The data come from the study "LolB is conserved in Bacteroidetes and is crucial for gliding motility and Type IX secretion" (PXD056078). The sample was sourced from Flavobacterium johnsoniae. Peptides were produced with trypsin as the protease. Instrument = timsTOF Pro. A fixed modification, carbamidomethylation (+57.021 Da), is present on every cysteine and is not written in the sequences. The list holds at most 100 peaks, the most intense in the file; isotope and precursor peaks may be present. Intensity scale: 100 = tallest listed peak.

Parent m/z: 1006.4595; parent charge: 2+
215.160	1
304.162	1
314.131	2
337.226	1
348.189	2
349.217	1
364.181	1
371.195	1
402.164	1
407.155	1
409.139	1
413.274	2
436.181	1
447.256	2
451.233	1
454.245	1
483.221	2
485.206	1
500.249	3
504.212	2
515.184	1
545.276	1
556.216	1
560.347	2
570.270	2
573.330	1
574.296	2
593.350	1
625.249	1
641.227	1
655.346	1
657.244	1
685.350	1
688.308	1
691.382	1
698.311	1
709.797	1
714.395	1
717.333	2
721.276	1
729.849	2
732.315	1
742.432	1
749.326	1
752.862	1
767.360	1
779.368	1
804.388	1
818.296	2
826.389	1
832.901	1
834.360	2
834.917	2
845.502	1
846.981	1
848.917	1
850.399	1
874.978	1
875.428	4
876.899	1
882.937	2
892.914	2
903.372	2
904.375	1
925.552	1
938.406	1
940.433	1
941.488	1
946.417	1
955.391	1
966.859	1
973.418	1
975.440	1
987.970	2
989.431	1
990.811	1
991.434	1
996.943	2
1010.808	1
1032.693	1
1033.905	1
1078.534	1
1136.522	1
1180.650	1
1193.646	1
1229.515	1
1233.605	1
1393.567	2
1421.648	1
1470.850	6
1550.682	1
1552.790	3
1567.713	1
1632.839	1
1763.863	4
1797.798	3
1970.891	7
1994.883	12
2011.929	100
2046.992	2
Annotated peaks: 304.162 y2, 570.270 y4, 574.296 b5-H2O, 717.333 y5, 1550.682 y12-NH3, 1567.713 y12, 1797.798 y14, 2011.929 parent
Matches:
#1 LTETFNNDVFNFHEER, high, 90%
Monoisotopic mass: 2010.9072 Da | Precursor mass error: -1.4 ppm | Intensity explained: 44% | Backbone bonds with an ion: 5 of 15 | Neutral mass: 2010.904 Da